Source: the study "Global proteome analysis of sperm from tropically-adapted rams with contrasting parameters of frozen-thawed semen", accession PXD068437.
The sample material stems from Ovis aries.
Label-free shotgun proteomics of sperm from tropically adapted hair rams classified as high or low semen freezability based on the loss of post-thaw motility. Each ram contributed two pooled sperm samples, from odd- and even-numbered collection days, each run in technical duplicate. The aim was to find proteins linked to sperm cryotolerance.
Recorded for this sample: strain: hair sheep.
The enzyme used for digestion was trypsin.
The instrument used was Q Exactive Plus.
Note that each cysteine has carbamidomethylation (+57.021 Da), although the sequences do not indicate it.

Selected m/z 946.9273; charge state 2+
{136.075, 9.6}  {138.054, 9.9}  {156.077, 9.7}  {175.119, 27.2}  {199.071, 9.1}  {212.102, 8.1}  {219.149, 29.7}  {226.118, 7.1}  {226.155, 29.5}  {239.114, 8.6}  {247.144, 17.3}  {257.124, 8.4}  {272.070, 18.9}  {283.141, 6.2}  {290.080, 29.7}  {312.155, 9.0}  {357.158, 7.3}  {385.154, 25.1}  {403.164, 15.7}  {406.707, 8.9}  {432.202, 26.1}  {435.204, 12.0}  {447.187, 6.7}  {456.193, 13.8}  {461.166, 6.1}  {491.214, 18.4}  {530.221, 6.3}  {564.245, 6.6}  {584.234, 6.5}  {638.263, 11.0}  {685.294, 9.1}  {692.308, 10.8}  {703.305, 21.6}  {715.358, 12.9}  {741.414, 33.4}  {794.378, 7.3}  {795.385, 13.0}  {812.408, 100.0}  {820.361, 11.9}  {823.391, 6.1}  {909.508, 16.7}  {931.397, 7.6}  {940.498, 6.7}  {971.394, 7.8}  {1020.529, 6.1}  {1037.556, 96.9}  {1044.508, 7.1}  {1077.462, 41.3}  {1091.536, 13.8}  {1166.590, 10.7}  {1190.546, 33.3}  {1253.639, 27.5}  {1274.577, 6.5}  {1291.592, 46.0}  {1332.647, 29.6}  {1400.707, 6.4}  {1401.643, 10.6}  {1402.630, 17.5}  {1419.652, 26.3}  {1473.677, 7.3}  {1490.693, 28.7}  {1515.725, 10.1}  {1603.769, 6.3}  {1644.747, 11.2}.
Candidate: ECLAQTIEQQQEMER (99%)
Mods: only the fixed ones
Molecular formula: C75H125N23O30S2
Monoisotopic mass: 1891.8404 Da
Mass error: -0.2 ppm
Matched intensity: 38%
Bonds covered: 11 of 14
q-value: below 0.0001
Precursor neutral mass: 1891.840 Da
Peak identities: 175.119 [y1], 435.204 [y3], 564.245 [y4], 692.308 [y5], 820.361 [y6], 1077.462 [y8], 1190.546 [y9], 1291.592 [y10], 1419.652 [y11], 1490.693 [y12], 1603.769 [y13], 290.080 [b2], 403.164 [b3], 703.305 [b6], 931.397 [y7-NH3], 1274.577 [y10-NH3], 1401.643 [y11-H2O], 1402.630 [y11-NH3], 272.070 [b2-H2O], 385.154 [b3-H2O], 456.193 [b4-H2O], 685.294 [b6-H2O]
Further peaks fit a co-eluting peptide: FVEDFSEPKPPSVPCR, 2+, precursor 945.96. Ions: 247.144 [b2], 432.202 [y3], 491.214 [b4], 715.358 [y6], 812.408 [y7], 940.498 [y8], 1037.556 [y9], 1166.590 [y10], 1400.707 [y12], 1515.725 [y13]